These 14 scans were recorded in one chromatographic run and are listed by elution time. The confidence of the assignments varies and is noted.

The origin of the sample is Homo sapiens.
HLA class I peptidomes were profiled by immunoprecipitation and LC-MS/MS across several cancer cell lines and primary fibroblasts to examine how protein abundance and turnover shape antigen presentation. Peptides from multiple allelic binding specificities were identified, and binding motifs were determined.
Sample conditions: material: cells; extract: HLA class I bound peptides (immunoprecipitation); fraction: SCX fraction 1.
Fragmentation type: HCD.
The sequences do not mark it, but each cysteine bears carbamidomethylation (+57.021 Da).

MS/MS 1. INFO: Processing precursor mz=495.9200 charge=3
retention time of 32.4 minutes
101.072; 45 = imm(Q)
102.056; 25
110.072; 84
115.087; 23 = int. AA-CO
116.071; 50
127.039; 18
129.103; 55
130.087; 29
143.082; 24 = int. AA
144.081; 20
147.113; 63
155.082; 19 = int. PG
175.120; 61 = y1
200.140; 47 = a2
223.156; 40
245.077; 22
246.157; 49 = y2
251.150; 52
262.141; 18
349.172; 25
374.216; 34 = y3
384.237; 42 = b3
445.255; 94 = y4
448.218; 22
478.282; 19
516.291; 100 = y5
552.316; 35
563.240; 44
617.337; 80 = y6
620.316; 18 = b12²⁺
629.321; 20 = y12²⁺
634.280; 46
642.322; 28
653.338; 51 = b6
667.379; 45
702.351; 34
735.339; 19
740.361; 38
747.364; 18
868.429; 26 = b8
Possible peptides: {"NLRPGDSQTAAQAR picked at isotope +1": "90%"}

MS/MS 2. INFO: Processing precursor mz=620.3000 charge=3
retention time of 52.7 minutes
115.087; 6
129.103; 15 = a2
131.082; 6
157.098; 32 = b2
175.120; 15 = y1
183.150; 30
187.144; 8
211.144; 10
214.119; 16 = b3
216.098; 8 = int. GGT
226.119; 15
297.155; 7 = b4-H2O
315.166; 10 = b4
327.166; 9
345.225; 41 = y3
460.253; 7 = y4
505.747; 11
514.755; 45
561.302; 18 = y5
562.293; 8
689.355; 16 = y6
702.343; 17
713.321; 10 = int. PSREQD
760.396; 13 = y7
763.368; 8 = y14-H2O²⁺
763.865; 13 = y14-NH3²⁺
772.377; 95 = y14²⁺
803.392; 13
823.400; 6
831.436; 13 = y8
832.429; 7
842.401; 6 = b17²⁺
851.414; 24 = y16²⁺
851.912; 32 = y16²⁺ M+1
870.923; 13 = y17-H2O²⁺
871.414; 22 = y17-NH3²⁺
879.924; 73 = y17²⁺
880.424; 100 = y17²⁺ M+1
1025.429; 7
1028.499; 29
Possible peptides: {"VGGTPSREQDAAQTDGLR picked at isotope +1": "80%", "VGGTPSREQ[Deamidated]DAAQTDGLR": "5%"}
The extra dalton could be deamidation or an isotope peak.

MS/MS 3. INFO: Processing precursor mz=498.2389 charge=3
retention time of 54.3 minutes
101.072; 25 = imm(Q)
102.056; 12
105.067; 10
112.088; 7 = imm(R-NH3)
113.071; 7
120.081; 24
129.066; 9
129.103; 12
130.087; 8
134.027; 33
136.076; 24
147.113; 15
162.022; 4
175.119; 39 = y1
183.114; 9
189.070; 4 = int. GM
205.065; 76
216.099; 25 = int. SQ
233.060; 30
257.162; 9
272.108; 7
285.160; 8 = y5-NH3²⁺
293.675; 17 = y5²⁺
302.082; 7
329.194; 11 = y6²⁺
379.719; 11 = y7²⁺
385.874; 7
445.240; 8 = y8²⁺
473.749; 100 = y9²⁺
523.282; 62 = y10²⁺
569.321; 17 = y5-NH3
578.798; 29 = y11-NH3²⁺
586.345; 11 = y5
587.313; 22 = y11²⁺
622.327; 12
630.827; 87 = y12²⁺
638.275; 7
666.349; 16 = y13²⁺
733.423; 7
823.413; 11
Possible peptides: {"CASQVGMTAPGTRR picked at isotope +1": "90%"}

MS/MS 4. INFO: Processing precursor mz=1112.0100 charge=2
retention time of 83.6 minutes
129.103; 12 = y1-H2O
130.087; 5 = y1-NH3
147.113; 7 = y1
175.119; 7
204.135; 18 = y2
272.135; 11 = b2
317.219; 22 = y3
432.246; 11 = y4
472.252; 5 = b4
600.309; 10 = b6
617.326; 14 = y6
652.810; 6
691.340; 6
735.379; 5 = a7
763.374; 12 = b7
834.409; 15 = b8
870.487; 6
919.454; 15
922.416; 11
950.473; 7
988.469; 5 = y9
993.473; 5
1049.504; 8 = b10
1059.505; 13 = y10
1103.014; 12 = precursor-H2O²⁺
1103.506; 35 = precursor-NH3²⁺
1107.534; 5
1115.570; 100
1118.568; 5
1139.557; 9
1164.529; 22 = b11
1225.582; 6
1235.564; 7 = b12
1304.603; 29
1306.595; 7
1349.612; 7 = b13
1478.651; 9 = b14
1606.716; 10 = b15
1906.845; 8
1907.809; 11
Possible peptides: {"RDSLGAYASQDANEQGQDLGK": "99%"}

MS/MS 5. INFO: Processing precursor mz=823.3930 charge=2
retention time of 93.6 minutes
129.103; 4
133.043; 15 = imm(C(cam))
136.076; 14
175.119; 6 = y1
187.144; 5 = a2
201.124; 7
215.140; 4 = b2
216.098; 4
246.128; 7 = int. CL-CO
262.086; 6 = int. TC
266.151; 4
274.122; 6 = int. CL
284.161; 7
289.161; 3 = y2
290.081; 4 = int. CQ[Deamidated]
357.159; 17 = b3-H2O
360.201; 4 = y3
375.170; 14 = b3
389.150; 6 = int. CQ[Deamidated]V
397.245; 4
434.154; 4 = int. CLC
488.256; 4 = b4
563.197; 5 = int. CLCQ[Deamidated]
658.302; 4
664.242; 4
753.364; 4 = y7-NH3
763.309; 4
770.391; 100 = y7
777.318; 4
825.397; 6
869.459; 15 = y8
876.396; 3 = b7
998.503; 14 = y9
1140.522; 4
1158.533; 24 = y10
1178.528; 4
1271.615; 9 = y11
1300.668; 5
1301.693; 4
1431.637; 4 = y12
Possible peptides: {"ITCLCQ[Deamidated]VPQNAANR": "99%"}

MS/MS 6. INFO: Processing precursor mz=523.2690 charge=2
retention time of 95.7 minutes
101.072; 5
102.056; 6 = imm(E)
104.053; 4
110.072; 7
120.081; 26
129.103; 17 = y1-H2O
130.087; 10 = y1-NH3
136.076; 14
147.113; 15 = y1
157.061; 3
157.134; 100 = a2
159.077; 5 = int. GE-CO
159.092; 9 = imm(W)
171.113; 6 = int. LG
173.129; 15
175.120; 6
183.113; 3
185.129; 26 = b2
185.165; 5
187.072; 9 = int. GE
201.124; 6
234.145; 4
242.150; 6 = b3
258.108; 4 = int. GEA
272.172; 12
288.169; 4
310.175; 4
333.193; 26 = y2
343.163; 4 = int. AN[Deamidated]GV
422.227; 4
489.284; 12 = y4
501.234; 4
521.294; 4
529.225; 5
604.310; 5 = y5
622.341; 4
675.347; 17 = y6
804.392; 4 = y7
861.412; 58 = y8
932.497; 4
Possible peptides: {"ALGEAN[Deamidated]GVWK": "99%"}

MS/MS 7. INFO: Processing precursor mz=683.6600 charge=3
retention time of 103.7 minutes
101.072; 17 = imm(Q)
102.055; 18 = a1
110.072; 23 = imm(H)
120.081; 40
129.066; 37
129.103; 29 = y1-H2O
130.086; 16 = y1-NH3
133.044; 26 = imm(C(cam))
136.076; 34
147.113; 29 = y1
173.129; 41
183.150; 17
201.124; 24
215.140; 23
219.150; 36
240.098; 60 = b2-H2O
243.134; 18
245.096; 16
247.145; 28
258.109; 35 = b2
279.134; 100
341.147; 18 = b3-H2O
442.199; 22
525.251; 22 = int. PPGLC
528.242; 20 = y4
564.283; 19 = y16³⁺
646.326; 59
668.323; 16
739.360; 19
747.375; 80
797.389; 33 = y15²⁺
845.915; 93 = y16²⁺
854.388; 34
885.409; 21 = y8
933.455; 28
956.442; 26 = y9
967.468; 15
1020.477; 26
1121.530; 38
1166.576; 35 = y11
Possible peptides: {"Q[Deamidated]QTPPGLCPLAGNSVHEDK": "65%", "QQ[Deamidated]TPPGLCPLAGNSVHEDK": "25%"}
The fragments leave the site open.

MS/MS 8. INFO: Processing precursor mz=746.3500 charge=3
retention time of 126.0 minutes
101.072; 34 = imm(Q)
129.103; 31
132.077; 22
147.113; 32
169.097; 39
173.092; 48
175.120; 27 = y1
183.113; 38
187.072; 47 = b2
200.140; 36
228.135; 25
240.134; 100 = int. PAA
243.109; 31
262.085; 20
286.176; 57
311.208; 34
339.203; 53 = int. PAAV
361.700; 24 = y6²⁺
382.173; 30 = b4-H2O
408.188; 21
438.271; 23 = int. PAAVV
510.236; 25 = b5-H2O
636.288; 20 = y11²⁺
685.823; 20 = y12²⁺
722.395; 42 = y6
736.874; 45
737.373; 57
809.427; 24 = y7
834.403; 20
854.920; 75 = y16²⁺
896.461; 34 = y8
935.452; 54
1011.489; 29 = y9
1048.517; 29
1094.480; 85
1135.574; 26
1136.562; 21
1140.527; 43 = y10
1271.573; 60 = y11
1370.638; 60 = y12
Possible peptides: {"EGVNQPAAVVMEDSSPHEALR picked at isotope +1": "65%", "EGVNQ[Deamidated]PAAVVMEDSSPHEALR": "20%"}
The extra dalton could be deamidation or an isotope peak.

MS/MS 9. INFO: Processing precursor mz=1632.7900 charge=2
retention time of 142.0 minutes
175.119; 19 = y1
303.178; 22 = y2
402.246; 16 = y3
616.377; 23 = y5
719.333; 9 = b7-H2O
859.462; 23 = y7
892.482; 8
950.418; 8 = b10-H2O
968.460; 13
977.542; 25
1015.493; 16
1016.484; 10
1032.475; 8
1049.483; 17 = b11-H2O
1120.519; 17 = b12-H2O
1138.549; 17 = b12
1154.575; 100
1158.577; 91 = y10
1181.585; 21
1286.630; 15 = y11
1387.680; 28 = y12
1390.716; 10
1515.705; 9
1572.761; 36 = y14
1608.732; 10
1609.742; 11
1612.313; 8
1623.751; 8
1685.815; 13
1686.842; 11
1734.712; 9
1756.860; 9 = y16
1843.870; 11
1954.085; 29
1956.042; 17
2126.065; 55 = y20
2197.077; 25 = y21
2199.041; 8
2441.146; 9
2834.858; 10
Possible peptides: {"ISNSATYSGSVAPANSALGQTQPSDQDTLVQR picked at isotope +1": "90%"}

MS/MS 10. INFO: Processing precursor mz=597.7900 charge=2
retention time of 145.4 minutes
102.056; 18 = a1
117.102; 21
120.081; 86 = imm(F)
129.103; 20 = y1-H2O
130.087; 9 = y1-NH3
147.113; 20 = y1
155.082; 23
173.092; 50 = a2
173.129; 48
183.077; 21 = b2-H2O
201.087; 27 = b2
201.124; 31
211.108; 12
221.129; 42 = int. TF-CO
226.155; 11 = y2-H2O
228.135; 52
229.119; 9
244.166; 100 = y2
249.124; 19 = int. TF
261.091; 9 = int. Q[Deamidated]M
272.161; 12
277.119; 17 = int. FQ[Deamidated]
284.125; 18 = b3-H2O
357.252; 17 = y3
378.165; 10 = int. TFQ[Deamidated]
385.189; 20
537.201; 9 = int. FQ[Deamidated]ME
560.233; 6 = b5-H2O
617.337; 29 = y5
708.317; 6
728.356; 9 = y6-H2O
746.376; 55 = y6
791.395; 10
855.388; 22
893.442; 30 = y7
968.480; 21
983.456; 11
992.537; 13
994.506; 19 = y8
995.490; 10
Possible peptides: {"EATFQ[Deamidated]MELPK": "99%"}

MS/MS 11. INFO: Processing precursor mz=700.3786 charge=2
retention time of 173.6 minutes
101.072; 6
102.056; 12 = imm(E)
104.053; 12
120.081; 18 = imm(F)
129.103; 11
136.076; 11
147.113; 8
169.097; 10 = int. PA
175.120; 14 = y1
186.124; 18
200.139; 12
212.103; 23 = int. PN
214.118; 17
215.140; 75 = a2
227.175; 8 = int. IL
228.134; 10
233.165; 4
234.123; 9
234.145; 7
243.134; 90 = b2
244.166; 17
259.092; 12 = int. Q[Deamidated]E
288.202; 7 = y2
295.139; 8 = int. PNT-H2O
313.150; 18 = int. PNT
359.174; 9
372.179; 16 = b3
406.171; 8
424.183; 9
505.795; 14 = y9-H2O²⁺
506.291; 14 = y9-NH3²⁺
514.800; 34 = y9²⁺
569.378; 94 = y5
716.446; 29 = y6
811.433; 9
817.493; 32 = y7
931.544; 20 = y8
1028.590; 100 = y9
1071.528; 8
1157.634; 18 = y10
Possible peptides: {"IQ[Deamidated]EPNTFPAILR": "99%"}

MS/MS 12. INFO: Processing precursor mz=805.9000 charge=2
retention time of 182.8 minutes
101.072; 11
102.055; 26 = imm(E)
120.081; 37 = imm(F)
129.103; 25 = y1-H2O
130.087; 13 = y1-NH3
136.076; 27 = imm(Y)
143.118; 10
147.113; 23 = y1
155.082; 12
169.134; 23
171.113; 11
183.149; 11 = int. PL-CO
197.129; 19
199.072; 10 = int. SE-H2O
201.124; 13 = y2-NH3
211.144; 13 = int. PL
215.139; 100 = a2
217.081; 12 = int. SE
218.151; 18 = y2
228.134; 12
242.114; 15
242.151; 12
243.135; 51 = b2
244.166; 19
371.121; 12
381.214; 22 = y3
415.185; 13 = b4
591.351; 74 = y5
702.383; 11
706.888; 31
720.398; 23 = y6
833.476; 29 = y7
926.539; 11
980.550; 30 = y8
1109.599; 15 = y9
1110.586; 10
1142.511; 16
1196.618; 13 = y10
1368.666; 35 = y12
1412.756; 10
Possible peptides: {"LEGDSEFLQ[Deamidated]PLYAK": "99%"}

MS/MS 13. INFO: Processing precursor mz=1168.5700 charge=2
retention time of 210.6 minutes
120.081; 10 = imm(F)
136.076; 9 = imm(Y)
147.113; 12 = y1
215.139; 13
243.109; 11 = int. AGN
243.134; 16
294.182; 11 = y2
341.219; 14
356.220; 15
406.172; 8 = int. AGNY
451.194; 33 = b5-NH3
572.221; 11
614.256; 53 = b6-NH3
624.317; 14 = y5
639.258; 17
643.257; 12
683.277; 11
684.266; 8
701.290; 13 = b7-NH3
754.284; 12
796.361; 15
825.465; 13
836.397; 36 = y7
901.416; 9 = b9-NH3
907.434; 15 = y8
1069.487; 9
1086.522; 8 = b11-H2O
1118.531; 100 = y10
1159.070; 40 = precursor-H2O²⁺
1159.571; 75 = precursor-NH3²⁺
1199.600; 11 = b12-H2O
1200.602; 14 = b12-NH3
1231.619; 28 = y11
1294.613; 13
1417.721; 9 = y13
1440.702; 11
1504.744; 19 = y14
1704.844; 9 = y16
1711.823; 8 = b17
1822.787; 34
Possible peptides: {"QPAGNYSLSSVLPNAPDMAQFK picked at isotope +1": "90%"}

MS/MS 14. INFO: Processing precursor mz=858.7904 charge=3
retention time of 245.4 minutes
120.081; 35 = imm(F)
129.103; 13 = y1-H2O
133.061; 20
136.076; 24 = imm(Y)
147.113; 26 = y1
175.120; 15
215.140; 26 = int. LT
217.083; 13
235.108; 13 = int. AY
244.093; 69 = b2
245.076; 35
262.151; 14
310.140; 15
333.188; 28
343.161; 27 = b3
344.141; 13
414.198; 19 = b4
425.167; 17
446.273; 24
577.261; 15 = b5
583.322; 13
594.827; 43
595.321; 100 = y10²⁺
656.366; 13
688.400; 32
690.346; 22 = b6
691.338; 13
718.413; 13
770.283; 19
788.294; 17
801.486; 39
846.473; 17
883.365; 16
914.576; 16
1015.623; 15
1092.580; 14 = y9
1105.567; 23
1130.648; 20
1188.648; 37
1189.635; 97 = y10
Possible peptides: {"DQVAYLIQQNVIPPFCN[Deamidated]LLTVK": "70%", "DQVAYLIQQN[Deamidated]VIPPFCNLLTVK": "10%", "DQVAYLIQ[Deamidated]QNVIPPFCNLLTVK": "5%"}
The fragments leave the site open.